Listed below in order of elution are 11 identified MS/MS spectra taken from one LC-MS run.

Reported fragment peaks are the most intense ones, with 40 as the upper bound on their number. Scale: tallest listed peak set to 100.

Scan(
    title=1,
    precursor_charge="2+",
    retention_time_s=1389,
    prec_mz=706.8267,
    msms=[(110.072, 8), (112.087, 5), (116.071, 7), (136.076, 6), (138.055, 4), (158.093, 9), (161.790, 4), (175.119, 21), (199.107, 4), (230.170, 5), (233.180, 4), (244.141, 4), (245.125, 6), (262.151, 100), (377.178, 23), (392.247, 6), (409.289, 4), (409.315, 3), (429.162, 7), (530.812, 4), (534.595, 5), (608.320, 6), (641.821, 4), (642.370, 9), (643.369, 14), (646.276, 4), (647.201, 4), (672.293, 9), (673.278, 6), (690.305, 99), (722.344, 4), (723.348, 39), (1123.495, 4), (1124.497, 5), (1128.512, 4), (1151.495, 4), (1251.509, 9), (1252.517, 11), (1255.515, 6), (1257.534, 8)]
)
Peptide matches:
* [TMTpro]-SSEDPTDDSR (secure, 99%)
Mass error: +0.1 ppm; From protein: Optineurin (OPTN, Q96CV9); Neutral mass: 1411.639 Da
Fragment annotation:
ion	m/z
y1	175.119
y2	262.151
y3	377.178
y6	690.305
b1	392.247
b3	608.320
b4	723.348
b8	1151.495
y1-NH3	158.093
y2-H2O	244.141
y2-NH3	245.125
y6-H2O	672.293
y6-NH3	673.278
PT internal	199.107
SEDP internal	429.162
imm R-NH3	112.087

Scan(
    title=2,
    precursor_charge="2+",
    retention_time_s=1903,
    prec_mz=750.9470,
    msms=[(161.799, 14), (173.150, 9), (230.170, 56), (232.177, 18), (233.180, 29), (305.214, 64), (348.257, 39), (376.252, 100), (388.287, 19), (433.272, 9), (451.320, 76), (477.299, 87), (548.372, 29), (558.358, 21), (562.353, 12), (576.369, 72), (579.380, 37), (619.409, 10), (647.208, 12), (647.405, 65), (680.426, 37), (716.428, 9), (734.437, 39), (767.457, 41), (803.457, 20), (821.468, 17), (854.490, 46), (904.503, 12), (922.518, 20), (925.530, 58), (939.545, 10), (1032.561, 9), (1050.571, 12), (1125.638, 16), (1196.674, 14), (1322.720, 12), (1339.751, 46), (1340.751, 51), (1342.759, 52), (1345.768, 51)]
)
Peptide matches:
* [TMTpro]-ATVASSTQK[TMTpro] (secure, 99%)
Mass error: -0.7 ppm; From protein: Septin-9 (SEPTIN9, Q9UHD8); Neutral mass: 1499.879 Da
Fragment annotation:
ion	m/z
y1	451.320
y2	579.380
y3	680.426
y4	767.457
y5	854.490
y6	925.530
y8	1125.638
b1	376.252
b2	477.299
b3	576.369
b4	647.405
b5	734.437
b6	821.468
b7	922.518
b8	1050.571
y2-NH3	562.353
b3-H2O	558.358
b5-H2O	716.428
b6-H2O	803.457
b7-H2O	904.503
b8-H2O	1032.561
a1	348.257
a3	548.372
a4	619.409
intact tag	305.214

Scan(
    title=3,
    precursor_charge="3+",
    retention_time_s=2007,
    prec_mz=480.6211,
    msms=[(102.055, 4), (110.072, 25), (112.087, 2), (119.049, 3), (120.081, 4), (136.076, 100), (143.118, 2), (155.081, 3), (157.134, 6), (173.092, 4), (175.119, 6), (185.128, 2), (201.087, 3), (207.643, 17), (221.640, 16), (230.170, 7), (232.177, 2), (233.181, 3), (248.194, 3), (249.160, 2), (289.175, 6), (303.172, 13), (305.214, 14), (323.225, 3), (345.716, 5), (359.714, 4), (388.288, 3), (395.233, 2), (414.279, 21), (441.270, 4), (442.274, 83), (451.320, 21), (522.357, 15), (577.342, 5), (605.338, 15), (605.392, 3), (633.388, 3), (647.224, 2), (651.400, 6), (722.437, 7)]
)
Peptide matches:
* [TMTpro]-HYLAEAK[TMTpro] (secure, 99%)
Mass error: -1.0 ppm; From protein: Choline/ethanolamine kinase (CHKB, Q9Y259); Neutral mass: 1438.841 Da
Fragment annotation:
ion	m/z
y1	451.320
y2	522.357
y3	651.400
y4	722.437
b1	442.274
b1^2+	221.640
b2	605.338
b2^2+	303.172
b3^2+	359.714
b4^2+	395.233
y3-H2O	633.388
a1	414.279
a2	577.342
LA-CO internal	157.134
AE-CO internal	173.092
LA internal	185.128
AE internal	201.087
imm E	102.055
imm H	110.072
imm Y	136.076
intact tag	305.214

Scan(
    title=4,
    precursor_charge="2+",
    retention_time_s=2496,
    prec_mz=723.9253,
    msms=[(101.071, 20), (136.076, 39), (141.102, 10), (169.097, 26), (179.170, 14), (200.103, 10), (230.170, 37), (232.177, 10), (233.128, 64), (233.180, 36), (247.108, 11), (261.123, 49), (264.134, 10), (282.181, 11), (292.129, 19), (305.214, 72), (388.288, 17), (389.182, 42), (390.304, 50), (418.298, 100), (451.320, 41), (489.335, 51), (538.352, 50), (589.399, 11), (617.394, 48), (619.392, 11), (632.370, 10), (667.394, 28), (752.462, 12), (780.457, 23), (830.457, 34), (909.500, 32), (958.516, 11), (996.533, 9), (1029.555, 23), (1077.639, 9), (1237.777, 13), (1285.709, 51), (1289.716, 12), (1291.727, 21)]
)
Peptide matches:
* [TMTpro]-LAQYESK[TMTpro] (secure, 99%)
Mass error: -1.0 ppm; From protein: Elongation factor 1-beta (EEF1B2, P24534); Neutral mass: 1445.836 Da
Fragment annotation:
ion	m/z
y1	451.320
y2	538.352
y3	667.394
y4	830.457
y5	958.516
y6	1029.555
b1	418.298
b2	489.335
b3	617.394
b4	780.457
b5	909.500
b6	996.533
a1	390.304
a3	589.399
a4	752.462
AQ internal	200.103
QY-CO internal	264.134
QY internal	292.129
imm Q	101.071
imm Y	136.076
intact tag	305.214

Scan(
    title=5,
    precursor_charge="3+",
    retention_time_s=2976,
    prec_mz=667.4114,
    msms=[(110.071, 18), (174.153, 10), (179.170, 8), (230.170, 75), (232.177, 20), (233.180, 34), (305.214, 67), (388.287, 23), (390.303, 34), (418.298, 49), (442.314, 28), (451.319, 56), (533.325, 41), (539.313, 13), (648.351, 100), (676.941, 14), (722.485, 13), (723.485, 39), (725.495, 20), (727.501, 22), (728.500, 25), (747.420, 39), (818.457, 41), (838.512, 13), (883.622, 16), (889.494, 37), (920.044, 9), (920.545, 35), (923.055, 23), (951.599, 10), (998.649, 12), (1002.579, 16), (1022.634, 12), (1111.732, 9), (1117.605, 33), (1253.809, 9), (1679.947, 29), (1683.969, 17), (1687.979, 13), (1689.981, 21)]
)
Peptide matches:
* [TMTpro]-IDDVAALDK[TMTpro]K[TMTpro] (secure, 99%)
Mass error: -0.6 ppm; From protein: Glycogen phosphorylase, liver form (PYGL, P06737); Neutral mass: 1999.212 Da
Fragment annotation:
ion	m/z
y1	451.319
y2	883.622
y2^2+	442.314
y3	998.649
y4	1111.732
y6	1253.809
y7^2+	676.941
b1	418.298
b2	533.325
b3	648.351
b4	747.420
b5	818.457
b6	889.494
b7	1002.579
b8	1117.605
a1	390.303
intact tag	305.214

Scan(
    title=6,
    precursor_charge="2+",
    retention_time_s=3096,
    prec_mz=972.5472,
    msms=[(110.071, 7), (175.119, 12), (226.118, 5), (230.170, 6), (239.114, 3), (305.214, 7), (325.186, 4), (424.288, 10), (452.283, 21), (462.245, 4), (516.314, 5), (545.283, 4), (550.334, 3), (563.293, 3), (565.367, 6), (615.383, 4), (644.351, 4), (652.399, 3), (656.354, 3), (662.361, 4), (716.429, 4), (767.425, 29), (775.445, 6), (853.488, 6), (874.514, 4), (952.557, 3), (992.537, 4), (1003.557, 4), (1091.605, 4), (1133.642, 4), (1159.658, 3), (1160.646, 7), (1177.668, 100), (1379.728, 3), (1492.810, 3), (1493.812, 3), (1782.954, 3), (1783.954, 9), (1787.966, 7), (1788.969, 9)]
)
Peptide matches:
* [TMTpro]-FLSDPQVHTVLVER (secure, 99%)
Mass error: -0.1 ppm; From protein: Cytoplasmic dynein 1 heavy chain 1 (DYNC1H1, Q14204); Neutral mass: 1943.080 Da
Fragment annotation:
ion	m/z
y1	175.119
y4	516.314
y5	615.383
y6	716.429
y7	853.488
y8	952.557
y10	1177.668
y12	1379.728
y13	1492.810
b1	452.283
b2	565.367
b3	652.399
b4	767.425
b6	992.537
b7	1091.605
y10-H2O	1159.658
y10-NH3	1160.646
b9-H2O^2+	656.354
a1	424.288
PQ internal	226.118
HT internal	239.114
PQV internal	325.186
PQVH internal	462.245
PQVHT internal	563.293
PQVHTV internal	662.361
imm H	110.071
intact tag	305.214
y13 M+1	1493.812

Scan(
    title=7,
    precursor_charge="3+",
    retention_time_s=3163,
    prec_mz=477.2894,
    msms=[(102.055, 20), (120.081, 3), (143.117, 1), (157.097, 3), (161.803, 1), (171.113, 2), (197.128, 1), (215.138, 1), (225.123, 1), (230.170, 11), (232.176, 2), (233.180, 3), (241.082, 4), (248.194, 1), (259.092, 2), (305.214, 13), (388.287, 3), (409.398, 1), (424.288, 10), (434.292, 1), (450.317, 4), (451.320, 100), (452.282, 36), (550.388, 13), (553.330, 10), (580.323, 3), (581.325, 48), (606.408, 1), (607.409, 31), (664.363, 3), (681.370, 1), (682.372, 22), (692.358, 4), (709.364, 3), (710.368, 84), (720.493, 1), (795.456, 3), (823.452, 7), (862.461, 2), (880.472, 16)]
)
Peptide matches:
* [TMTpro]-FEELGVK[TMTpro] (secure, 99%)
Mass error: -0.7 ppm; From protein: Lactoylglutathione lyase (GLO1, Q04760); Neutral mass: 1428.846 Da
Fragment annotation:
ion	m/z
y1	451.320
y2	550.388
y3	607.409
y4	720.493
b1	452.282
b2	581.325
b3	710.368
b4	823.452
b5	880.472
y1-NH3	434.292
b3-H2O	692.358
b5-H2O	862.461
a1	424.288
a2	553.330
a3	682.372
a4	795.456
LG-CO internal	143.117
GV internal	157.097
LG internal	171.113
EE-H2O internal	241.082
EE internal	259.092
imm E	102.055
imm F	120.081
intact tag	305.214

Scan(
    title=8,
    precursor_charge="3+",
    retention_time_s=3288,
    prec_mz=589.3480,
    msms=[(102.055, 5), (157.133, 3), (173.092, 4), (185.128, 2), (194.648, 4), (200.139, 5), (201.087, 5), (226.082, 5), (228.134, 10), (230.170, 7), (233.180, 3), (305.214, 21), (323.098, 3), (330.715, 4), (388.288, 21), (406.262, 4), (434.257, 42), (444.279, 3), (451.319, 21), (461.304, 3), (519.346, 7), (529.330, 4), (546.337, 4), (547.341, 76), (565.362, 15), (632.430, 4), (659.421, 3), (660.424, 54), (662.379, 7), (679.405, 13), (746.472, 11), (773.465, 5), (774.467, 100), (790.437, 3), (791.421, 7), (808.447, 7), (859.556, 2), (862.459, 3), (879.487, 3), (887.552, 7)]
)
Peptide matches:
* [TMTpro]-ELLNLAENNK[TMTpro] (secure, 99%)
Mass error: -0.5 ppm; From protein: Deoxyribonuclease TATDN1 (TATDN1, Q6P1N9); Neutral mass: 1765.022 Da
Fragment annotation:
ion	m/z
y1	451.319
y2	565.362
y3	679.405
y4	808.447
y5	879.487
b1	434.257
b2	547.341
b3	660.424
b4	774.467
b5	887.552
y3-NH3	662.379
y4-H2O	790.437
y4-NH3	791.421
y5-NH3	862.459
b2-H2O	529.330
a1	406.262
a2	519.346
a3	632.430
a4	746.472
a5	859.556
LA-CO internal	157.133
AE-CO internal	173.092
LA internal	185.128
LN-CO internal	200.139
AE internal	201.087
LN internal	228.134
imm E	102.055
intact tag	305.214

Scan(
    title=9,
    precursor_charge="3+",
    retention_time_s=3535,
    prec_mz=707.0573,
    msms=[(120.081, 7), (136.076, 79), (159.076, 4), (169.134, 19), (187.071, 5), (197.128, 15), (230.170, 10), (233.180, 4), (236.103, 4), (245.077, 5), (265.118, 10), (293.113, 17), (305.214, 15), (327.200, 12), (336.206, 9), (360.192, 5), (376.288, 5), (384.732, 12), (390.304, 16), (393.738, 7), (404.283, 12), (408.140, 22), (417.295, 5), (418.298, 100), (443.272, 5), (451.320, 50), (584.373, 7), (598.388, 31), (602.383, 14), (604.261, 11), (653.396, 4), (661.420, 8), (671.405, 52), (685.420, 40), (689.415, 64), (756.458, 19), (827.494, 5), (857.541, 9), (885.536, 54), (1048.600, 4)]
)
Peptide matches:
* [TMTpro]-LPSSPVYEDAASFK[TMTpro] (secure, 99%)
Mass error: +0.3 ppm; From protein: Src substrate cortactin (CTTN, Q14247); Neutral mass: 2118.150 Da
Fragment annotation:
ion	m/z
y1	451.320
y2	598.388
y3	685.420
y4	756.458
y5	827.494
b1	418.298
b3	602.383
b4	689.415
b6	885.536
b7	1048.600
b3-H2O	584.373
b4-H2O	671.405
a1	390.304
a4	661.420
a6	857.541
AS internal	159.076
PV-CO internal	169.134
DA internal	187.071
PV internal	197.128
ED internal	245.077
YE-CO internal	265.118
YE internal	293.113
PVY internal	360.192
YED internal	408.140
PVYED internal	604.261
imm F	120.081
imm Y	136.076
intact tag	305.214

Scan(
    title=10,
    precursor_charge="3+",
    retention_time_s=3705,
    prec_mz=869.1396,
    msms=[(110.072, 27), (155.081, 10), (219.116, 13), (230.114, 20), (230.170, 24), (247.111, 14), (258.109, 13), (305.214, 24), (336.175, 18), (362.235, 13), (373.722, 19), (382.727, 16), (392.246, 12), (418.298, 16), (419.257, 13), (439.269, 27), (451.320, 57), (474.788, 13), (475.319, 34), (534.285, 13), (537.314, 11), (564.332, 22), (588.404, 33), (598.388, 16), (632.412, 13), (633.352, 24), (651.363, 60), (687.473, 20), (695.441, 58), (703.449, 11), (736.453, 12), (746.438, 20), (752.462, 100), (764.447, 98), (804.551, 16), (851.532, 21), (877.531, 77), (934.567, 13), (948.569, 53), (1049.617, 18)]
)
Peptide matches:
* [TMTpro]-STASLLATQESDVM[Oxidation]VGPFK[TMTpro] (secure, 99%)
Mass error: +0.1 ppm; From protein: PALM2-AKAP2 fusion protein (PALM2AKAP2, Q9Y2D5); Neutral mass: 2604.397 Da
Fragment annotation:
ion	m/z
y1	451.320
y2	598.388
y3	695.441
y4	752.462
y5	851.532
b1	392.246
b3	564.332
b4	651.363
b5	764.447
b6	877.531
b7	948.569
b8	1049.617
y6-CH4SO	934.567
b4-H2O	633.352
b5-H2O	746.438
a5	736.453
GP internal	155.081
VM[Oxidation]-CO internal	219.116
TQ internal	230.114
VM[Oxidation] internal	247.111
QE internal	258.109
intact tag	305.214

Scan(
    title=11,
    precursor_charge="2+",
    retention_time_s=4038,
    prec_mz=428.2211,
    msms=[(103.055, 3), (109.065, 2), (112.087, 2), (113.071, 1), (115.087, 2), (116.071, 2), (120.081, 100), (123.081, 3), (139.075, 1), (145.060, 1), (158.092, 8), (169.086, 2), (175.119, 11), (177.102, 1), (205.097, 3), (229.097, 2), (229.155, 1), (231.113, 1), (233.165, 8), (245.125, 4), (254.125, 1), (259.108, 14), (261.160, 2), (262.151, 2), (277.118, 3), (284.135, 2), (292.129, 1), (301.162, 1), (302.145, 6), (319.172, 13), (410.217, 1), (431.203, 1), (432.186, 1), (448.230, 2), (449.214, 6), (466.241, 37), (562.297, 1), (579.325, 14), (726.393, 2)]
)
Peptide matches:
* [Acetyl]-SFLFGSR (secure, 99%)
Mass error: -1.2 ppm; From protein: MOB kinase activator 1B (MOB1B, Q7L9L4); Neutral mass: 854.428 Da
Fragment annotation:
ion	m/z
y1	175.119
y2	262.151
y3	319.172
y4	466.241
y5	579.325
y6	726.393
b2	277.118
y1-NH3	158.092
y2-NH3	245.125
y3-H2O	301.162
y3-NH3	302.145
y4-H2O	448.230
y4-NH3	449.214
y5-NH3	562.297
b2-H2O	259.108
GS internal	145.060
FG-CO internal	177.102
FG internal	205.097
FL-CO internal	233.165
FL internal	261.160
FGS internal	292.129
imm R-NH3	112.087
imm F	120.081

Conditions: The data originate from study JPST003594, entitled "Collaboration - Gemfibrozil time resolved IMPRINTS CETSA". Sample organism: Homo sapiens. Digested with trypsin. Instrument = Q Exactive; fragmentation = HCD.